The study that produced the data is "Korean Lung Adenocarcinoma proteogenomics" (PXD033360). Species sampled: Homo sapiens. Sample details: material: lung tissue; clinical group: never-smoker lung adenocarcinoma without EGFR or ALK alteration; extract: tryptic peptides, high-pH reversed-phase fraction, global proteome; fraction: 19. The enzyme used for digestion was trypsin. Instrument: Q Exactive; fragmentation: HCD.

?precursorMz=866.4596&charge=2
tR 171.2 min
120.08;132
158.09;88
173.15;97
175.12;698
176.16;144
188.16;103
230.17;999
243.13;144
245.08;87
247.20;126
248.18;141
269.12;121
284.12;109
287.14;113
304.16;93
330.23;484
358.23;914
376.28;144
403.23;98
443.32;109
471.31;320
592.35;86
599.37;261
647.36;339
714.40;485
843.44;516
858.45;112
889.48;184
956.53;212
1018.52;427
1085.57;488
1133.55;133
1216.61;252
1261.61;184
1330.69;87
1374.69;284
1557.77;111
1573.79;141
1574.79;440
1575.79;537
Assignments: y1 at 175.12; y2 at 304.16; y3 at 403.23; y5 at 647.36; y7 at 889.48; y8 at 1018.52; y9 at 1133.55; y10 at 1261.61; y11 at 1374.69; b1 at 358.23; b2 at 471.31; b3 at 599.37; b4 at 714.40; b5 at 843.44; b6 at 956.53; b7 at 1085.57; b8 at 1216.61; y1-NH3 at 158.09; y2-NH3 at 287.14; a1 at 330.23; a2 at 443.32; internal EL at 243.13; internal DE at 245.08; cleaved tag at 230.17
Call: [+229.1629]-QLQDELEMLVER (99%)
Mods: a TMT 6/10/11-plex tag on the N-terminus | Molecular formula: C71[13C]4H127N18[15N]O25S | Monoisotopic mass: 1730.9076 Da | Precursor error: -1.7 ppm | Explained intensity: 75% | Precursor neutral mass: 1730.905 Da | Order taken from the database: none